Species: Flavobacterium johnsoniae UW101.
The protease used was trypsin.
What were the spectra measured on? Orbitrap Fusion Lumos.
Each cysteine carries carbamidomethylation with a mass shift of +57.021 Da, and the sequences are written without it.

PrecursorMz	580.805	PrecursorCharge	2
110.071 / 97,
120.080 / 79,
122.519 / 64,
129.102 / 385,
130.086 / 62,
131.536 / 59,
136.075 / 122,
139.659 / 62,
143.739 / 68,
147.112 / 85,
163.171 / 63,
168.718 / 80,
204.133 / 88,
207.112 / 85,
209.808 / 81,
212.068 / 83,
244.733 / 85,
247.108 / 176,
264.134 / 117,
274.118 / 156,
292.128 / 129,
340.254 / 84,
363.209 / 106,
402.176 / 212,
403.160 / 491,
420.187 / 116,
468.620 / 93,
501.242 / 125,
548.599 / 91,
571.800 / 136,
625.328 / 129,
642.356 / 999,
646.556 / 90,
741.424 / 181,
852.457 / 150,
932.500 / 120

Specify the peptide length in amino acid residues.
Its length is 10 residues.

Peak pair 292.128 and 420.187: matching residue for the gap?
A difference of 128.059 is observed; it matches glutamine (Q), residue mass 128.059.

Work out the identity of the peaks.
y6	642.356
b3-NH3	403.160
y1-H2O	129.102
b3-H2O	402.176
y7	741.424
b2-H2O	274.118
y8-NH3	852.457
p-H2O 2+	571.800
b2	292.128
y6-NH3	625.328
b4-H2O	501.242
imm(Y)	136.075
a2	264.134
b3	420.187
y2	204.133
y1	147.112
y1-NH3	130.086

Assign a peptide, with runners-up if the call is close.
QYQVPLNNGK (almost certain)

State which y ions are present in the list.
y1, y2, y6 and y7.